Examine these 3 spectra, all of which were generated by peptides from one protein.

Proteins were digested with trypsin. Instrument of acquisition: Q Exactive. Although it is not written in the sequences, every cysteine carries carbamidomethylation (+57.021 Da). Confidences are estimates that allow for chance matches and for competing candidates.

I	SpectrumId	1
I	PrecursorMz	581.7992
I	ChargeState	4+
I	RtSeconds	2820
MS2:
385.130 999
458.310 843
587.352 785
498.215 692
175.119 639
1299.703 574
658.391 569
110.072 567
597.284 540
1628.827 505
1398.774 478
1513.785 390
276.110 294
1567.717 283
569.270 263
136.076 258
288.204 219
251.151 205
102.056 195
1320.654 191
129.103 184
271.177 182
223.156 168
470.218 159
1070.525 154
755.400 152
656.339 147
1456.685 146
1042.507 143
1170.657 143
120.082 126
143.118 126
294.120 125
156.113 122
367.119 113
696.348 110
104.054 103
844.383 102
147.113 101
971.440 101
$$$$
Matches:
- SCHIVVDDVEREQVAEGIIR (firm)
Peak assignments: 175.119 y1, 288.204 y2, 458.310 y4, 587.352 y5, 658.391 y6, 1170.657 y10, 1299.703 y11, 1398.774 y12, 1628.827 y14, 385.130 b3, 498.215 b4, 597.284 b5, 696.348 b6, 1567.717 b13, 271.177 y2-NH3, 367.119 b3-H2O, 470.218 a4, 223.156 HI-CO internal, 251.151 HI internal, 102.056 imm(E), 110.072 imm(H)

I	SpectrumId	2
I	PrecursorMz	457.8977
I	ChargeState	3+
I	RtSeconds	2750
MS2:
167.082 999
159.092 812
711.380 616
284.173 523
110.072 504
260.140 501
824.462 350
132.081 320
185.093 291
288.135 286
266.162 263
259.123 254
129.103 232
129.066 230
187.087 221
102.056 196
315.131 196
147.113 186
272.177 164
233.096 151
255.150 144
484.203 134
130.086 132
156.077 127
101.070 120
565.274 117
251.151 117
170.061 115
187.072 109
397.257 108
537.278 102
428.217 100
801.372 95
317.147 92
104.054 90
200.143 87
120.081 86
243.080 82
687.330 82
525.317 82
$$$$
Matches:
- EMTWLGEQIHK (firm)
Peak assignments: 147.113 y1, 284.173 y2, 397.257 y3, 525.317 y4, 711.380 y6, 824.462 y7, 129.103 y1-H2O, 130.086 y1-NH3, 266.162 y2-H2O, 243.080 b2-H2O, 102.056 a1, 233.096 a2, 187.072 GE internal, 251.151 IH internal, 260.140 TW-CO internal, 288.135 TW internal, 315.131 GEQ internal, 428.217 LGEQ internal, 101.070 imm(Q), 104.054 imm(M), 110.072 imm(H), 159.092 imm(W)

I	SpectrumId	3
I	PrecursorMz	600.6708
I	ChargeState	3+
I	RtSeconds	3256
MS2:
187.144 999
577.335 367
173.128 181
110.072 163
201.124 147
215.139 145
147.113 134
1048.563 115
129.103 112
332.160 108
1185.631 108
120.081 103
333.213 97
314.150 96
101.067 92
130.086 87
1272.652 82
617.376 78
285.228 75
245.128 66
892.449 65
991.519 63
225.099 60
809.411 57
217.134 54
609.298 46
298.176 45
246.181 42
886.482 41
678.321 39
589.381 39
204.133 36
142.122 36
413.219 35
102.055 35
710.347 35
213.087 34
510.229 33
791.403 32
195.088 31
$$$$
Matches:
- TLTVISHGDVTVPFSVK (firm)
Peak assignments: 147.113 y1, 246.181 y2, 333.213 y3, 577.335 y5, 1048.563 y10, 1185.631 y11, 1272.652 y12, 215.139 b2, 129.103 y1-H2O, 130.086 y1-NH3, 298.176 b3-H2O, 187.144 a2, 173.128 TV-CO internal, 195.088 HG internal, 201.124 TV internal, 217.134 PF-CO internal, 225.099 SH internal, 245.128 PF internal, 314.150 PFS-H2O internal, 332.160 PFS internal, 110.072 imm(H), 120.081 imm(F)

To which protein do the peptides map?
Alpha/beta fold hydrolase (FUT82_12860, A0A0B7GWZ7, Treponema phagedenis).

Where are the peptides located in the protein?
EMTWLGEQIHK (38-48), TLTVISHGDVTVPFSVK (195-211), SCHIVVDDVEREQVAEGIIR (230-249).

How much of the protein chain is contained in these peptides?
Coverage: 48 of 253 residues, 19%.